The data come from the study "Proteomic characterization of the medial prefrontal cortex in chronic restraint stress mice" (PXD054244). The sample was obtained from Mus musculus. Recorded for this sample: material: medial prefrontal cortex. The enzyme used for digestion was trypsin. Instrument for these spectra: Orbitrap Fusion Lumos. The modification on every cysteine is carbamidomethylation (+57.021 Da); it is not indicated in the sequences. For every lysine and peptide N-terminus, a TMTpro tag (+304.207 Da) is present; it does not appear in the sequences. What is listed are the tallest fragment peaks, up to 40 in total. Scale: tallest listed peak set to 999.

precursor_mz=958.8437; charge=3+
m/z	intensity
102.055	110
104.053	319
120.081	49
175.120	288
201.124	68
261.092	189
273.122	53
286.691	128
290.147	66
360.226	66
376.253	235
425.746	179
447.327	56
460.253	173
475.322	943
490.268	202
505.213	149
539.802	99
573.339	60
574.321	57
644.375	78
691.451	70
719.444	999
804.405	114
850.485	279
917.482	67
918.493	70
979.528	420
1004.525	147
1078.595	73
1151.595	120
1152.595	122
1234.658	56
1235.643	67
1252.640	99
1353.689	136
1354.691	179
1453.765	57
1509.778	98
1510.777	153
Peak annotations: y1 +R (175.120); y2 +D (290.147); y4 +GI (460.253); y5 +L (573.339); y6 +A (644.375); y7 +C (804.405); y9 +SL (1004.525); y10 +F (1151.595); y12 +TT (1353.689); y14 +GV (1509.778); b1 +A (376.253); b2 +V (475.322); b4 +PF (719.444); b5 +M (850.485); b6 +E (979.528); b7 +V (1078.595); y2-NH3 (273.122); b9-H2O (1234.658); a2 (447.327); a4 (691.451); int SL (201.124); int ME (261.092); int PFME (505.213); immonium E (102.055); immonium M (104.053); immonium F (120.081); y10 isotope (1152.595); y12 isotope (1354.691); y14 isotope (1510.777)
Putative peptide: AVPFMEVSSLGVTTFSLCALGIDR
Reliability: 99%
Monoisotopic mass: 2873.4992 Da; Bond coverage: 16 of 23; Measured neutral mass: 2873.509 Da; Order not fixed by the main ion series: P3-F4, S8-L10, G11-V12, S16-L17, G21-I22